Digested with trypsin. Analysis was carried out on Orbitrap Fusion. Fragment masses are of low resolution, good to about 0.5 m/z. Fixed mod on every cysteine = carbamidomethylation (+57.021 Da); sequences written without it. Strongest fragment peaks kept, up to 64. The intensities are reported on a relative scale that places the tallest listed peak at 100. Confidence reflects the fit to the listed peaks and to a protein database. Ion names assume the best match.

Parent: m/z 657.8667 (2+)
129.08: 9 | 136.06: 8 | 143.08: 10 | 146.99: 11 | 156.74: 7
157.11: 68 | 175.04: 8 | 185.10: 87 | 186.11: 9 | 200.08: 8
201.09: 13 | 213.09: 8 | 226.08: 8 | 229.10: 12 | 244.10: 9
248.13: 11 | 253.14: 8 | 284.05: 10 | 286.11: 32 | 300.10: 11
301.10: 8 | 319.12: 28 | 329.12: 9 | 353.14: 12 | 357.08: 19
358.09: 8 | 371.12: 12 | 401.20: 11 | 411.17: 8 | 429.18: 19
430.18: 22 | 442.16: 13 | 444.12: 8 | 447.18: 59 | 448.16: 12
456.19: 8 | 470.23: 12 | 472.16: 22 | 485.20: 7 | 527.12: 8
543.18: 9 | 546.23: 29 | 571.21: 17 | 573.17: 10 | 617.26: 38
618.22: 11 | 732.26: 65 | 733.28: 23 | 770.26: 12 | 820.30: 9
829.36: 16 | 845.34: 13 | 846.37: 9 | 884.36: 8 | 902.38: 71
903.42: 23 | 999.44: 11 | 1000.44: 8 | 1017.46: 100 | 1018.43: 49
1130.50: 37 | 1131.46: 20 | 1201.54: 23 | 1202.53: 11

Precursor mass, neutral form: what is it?
In daltons, 1313.719, from (m/z − 1.00728) × 2.

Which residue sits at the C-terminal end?
Lysine, K.

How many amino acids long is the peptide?
Its length is 13 residues.

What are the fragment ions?
146.99 y1
248.13 y2
319.12 y3
447.18 y4
546.23 y5
617.26 y6
732.26 y7
845.34 y8
902.38 y9
1017.46 y10
1130.50 y11
1201.54 y12
185.10 b2
470.23 b5
129.08 y1-H2O
429.18 y4-H2O
430.18 y4-NH3
884.36 y9-H2O
999.44 y10-H2O
157.11 a2
442.16 a5
448.16 y4 isotope
618.22 y6 isotope
733.28 y7 isotope
903.42 y9 isotope
1018.43 y10 isotope
1131.46 y11 isotope
1202.53 y12 isotope

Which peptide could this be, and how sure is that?
IAIDGLDAVQATK, probability 0.99

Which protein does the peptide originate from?
Uncharacterized protein (Tery_3349, Q10Z73), residues 4 to 16.

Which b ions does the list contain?
b2 and b5.

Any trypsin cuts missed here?
No, none.